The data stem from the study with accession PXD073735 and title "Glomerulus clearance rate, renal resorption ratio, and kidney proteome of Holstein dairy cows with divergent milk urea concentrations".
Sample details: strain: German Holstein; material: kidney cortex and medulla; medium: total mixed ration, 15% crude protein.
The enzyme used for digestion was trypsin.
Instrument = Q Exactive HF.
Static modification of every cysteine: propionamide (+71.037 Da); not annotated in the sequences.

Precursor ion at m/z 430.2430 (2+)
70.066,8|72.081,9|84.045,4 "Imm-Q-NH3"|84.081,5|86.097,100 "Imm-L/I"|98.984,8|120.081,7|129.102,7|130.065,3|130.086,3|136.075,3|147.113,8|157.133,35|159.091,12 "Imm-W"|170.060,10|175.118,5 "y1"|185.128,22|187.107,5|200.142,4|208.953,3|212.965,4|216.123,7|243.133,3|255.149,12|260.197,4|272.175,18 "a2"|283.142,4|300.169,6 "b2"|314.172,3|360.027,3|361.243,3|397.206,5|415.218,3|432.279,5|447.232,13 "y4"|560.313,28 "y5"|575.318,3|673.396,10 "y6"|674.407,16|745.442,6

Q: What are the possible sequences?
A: WLISQGR
Est. probability: 0.95
Competing matches: n/a
Further peaks fit a co-eluting peptide: LALEATIK (2+, m/z 429.77): 147.113: y1 | 185.128: b2 | 260.197: y2 | 361.243: y3 | 432.279: y4 | 674.407: y6 | 745.442: y7